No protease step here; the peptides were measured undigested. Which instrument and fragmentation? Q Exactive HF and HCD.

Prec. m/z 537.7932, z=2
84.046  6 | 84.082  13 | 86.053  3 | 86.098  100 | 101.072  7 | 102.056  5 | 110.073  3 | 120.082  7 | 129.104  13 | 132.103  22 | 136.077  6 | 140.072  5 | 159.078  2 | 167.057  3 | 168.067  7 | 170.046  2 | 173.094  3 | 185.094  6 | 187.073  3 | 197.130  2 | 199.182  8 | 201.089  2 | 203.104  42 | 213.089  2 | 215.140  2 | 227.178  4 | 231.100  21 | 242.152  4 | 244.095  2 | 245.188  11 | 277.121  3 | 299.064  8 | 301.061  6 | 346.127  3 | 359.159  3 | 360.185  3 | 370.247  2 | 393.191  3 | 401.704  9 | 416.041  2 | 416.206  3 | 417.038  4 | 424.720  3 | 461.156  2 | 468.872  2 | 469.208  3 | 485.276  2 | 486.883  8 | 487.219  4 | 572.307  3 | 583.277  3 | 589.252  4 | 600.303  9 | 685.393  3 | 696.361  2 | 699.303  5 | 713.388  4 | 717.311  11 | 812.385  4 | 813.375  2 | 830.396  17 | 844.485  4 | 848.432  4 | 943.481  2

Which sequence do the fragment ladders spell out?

Given a precursor m/z of 537.7932 and a charge of 2+, the neutral mass equals 1073.572 Da.

Start at 19.018 (water plus a proton) and follow the y series from the C-terminus:
y1 132.103: +113.085 = L/I
y2 245.188: +113.085 = L/I
y? 844.485: +599.297 = residues not identified by this step
Between the last y ion and the whole peptide (MH+): 230.09 = a gap that could be E + T, or M + V

b series, reading in from the N-terminus, initial value a proton (1.007):
b2 231.100: +230.093 = a gap that could be E + T, or M + V
b3 346.127: +115.027 = D
b4 461.156: +115.029 = D
b5 589.252: +128.096 = K
b6 717.311: +128.059 = Q
b7 830.396: +113.085 = L/I
b8 943.481: +113.085 = L/I
What is left from the last b ion to MH+ less water: 113.09 = L/I

Partial sequence: {230.093}DDKQLLL. I and L are not distinguished.

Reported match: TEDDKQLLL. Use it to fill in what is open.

230.093 Da is TE, whose residues add up to 230.090.
The whole peptide comes to 1073.560 Da, against 1073.572 measured.

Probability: 0.99
Fragment ions: 84.046 -> immonium E-H2O | 84.082 -> immonium K-NH3 | 86.098 -> immonium L/I | 101.072 -> immonium Q | 102.056 -> immonium E | 132.103 -> y1 | 203.104 -> a2 | 213.089 -> b2-H2O | 227.178 -> y2-H2O | 231.100 -> b2 | 242.152 -> internal QL | 245.188 -> y2 | 346.127 -> b3 | 359.159 -> b6(2+) | 370.247 -> internal KQL | 461.156 -> b4 | 485.276 -> internal DKQL | 487.219 -> internal DDKQ | 589.252 -> b5 | 699.303 -> b6-H2O | 717.311 -> b6 | 812.385 -> b7-H2O | 813.375 -> b7-NH3 | 830.396 -> b7 | 844.485 -> y7 | 943.481 -> b8